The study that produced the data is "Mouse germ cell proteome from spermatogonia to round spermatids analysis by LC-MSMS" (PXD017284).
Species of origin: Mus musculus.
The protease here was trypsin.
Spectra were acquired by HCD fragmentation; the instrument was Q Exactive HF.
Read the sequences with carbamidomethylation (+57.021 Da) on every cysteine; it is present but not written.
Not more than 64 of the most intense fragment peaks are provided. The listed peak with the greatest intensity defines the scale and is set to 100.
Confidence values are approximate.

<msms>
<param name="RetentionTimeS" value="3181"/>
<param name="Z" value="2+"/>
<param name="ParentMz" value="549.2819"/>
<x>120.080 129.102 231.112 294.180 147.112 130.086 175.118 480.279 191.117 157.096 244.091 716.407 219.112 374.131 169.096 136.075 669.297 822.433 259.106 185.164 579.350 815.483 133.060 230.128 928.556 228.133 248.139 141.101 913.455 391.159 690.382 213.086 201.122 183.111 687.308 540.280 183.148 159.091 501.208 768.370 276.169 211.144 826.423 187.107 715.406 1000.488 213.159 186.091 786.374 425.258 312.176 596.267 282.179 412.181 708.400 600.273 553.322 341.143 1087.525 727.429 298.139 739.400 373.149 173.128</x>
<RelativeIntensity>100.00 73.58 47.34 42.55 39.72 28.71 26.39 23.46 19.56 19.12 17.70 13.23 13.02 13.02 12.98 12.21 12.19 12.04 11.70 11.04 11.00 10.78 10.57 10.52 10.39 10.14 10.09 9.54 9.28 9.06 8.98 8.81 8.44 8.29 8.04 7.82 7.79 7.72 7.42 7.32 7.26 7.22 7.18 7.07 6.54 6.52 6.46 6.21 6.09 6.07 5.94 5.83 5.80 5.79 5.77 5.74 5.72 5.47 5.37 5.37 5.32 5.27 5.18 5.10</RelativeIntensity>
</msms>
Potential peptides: {"QFDQVSVFK": "99%"}
Mods: none
Molecular formula: C51H76N12O15
Theoretical neutral mass: 1096.5553 Da
Mass error: -5.5 ppm
Explained intensity: 54%
Backbone bonds with an ion: 6 of 8
Organism: Mus musculus
Neutral mass: 1096.549 Da
Matched peaks:
120.080: F immonium
129.102: y1-18
130.086: y1-17
147.112: y1
169.096: VS-18 internal
187.107: VS internal
244.091: DQ internal
248.139: a2
259.106: b2-17
276.169: y2-18
294.180: y2
373.149: b3-18
374.131: b3-17
391.159: b3
480.279: y4
501.208: b4-18
540.280: prec-18^2
579.350: y5
600.273: b5-18
687.308: b6-18
690.382: y6-17
786.374: b7-18
822.433: y7
Probable co-eluting peptide: GVAFADSSSSWQLHR (3+), giving b2 157.096, y1 175.118, b3 228.133, y2 312.176, y3 425.258, y4 553.322, y5 739.400, y6 826.423, y7 913.455, y8 1000.488, y9 1087.525